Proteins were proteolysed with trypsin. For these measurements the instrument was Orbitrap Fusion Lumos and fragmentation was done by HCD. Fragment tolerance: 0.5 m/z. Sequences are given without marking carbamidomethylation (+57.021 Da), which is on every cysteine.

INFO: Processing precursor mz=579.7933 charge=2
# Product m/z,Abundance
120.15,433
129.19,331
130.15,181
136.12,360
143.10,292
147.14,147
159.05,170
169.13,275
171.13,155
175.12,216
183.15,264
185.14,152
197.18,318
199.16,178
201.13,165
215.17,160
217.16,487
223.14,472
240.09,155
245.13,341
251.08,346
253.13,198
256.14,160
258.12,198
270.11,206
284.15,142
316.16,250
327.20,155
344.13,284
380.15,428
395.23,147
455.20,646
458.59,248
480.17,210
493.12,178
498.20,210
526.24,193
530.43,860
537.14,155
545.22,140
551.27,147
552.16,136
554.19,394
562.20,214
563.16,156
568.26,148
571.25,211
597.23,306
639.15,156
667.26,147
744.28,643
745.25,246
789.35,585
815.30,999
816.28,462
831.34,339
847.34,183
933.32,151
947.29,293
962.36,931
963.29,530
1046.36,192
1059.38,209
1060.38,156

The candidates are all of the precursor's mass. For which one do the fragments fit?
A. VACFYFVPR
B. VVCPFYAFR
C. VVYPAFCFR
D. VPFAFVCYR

D, sequence VPFAFVCYR.

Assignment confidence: 0.99
Peak annotations:
y1: 175.12
y3: 498.20
y4: 597.23
y5: 744.28
y6: 815.30
y7: 962.36
y8: 1059.38
y8^2: 530.43
b2: 197.18
b3: 344.13
b5: 562.20
y3-H2O: 480.17
a2: 169.13
a3: 316.16
imm F: 120.15
imm Y: 136.12
y5 M+1: 745.25
y6 M+1: 816.28
y7 M+1: 963.29
y8 M+1: 1060.38